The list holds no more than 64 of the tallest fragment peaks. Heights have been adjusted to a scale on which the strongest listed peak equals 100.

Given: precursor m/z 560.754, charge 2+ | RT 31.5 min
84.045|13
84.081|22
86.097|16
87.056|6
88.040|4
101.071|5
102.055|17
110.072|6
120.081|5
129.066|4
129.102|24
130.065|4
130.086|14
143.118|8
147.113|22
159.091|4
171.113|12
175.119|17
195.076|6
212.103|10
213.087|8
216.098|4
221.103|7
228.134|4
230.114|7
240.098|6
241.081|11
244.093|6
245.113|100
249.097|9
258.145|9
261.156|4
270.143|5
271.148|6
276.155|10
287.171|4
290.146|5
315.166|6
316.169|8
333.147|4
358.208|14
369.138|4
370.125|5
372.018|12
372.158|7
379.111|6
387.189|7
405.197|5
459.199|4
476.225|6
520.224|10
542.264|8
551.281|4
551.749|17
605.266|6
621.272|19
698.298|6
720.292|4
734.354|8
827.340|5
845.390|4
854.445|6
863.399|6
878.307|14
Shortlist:
* QEELTDEEK, probability 99%
Chemical formula: C45H73N11O22
Monoisotopic mass: 1119.4932 Da
Protein: Rabphilin-3A (Rph3a, P47708)
Protein positions: 43-51
Species: Mus musculus
Measured neutral mass: 1119.493 Da
Order not fixed by the main ion series: Q1-E2
Matched peaks:
ion	m/z
y1	147.113
y2	276.155
y3	405.197
y4	520.224
y5	621.272
y6	734.354
y7	863.399
y1-H2O	129.102
y1-NH3	130.086
y2-H2O	258.145
y3-H2O	387.189
y7-H2O	845.390
b2-H2O	240.098
b2-NH3	241.081
b3-H2O	369.138
b3-NH3	370.125
b6-H2O	698.298
b7-H2O	827.340
a1	101.071
a2	230.114
precursor-H2O²⁺	551.749
imm E-H2O	84.045
imm K-NH3	84.081
imm L/I	86.097
imm D	88.040
imm E	102.055

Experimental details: Biological source: Mus musculus. Digestion protease: trypsin. The instrument in this experiment was Q Exactive Plus; ions were fragmented by HCD.